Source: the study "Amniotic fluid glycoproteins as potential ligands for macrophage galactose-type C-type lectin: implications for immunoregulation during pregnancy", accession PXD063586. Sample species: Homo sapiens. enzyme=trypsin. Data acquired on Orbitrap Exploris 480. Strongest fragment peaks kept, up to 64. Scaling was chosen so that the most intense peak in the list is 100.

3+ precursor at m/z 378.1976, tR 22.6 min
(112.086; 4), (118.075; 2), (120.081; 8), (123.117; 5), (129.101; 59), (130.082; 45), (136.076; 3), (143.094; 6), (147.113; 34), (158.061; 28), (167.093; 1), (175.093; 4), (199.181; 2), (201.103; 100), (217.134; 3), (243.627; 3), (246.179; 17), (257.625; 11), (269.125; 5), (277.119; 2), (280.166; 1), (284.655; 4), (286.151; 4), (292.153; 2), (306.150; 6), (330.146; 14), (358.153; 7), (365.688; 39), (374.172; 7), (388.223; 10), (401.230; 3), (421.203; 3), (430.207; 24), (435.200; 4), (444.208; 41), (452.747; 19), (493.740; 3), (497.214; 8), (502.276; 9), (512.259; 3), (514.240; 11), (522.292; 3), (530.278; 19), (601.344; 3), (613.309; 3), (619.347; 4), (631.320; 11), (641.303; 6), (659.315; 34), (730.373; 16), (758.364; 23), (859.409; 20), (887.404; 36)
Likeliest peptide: [Acetyl]-WERPFEVK
Certainty: 90%
Mods: acetylation on the N-terminus
Chemical formula: C54H77N13O14
Precursor error: -0.3 ppm
Explained intensity: 61%
Bond coverage: 7 of 7
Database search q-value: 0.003
Protein match: Alpha-1-antitrypsin (SERPINA1, P01009)
Position in protein: 218-225
Protein's organism: Homo sapiens
Neutral mass: 1131.571 Da
Residues the ladder does not order: none
Peaks accounted for:
| m/z | ion |
|---|---|
| 201.103 | a_1+ |
| 129.101 | y_1-H2O+ |
| 444.208 | b_6++ |
| 887.404 | b_6+ |
| 147.113 | y_1+ |
| 758.364 | b_5+ |
| 859.409 | a_6+ |
| 452.747 | y_7++ |
| 246.179 | y_2+ |
| 330.146 | a_2+ |
| 514.240 | b_3+ |
| 257.625 | b_3++ |
| 388.223 | y_6++ |
| 120.081 | imm F |
| 497.214 | b_3-NH3+ |
| 374.172 | internal PFE |
| 306.150 | b_4++ |
| 619.347 | y_5+ |
| 112.086 | imm R-NH3 |
| 435.200 | b_6-H2O++ |
| 286.151 | internal ER |
| 493.740 | b_7++ |
| 522.292 | y_4+ |
| 601.344 | y_5-H2O+ |
| 401.230 | internal RPF |
| 277.119 | internal FE |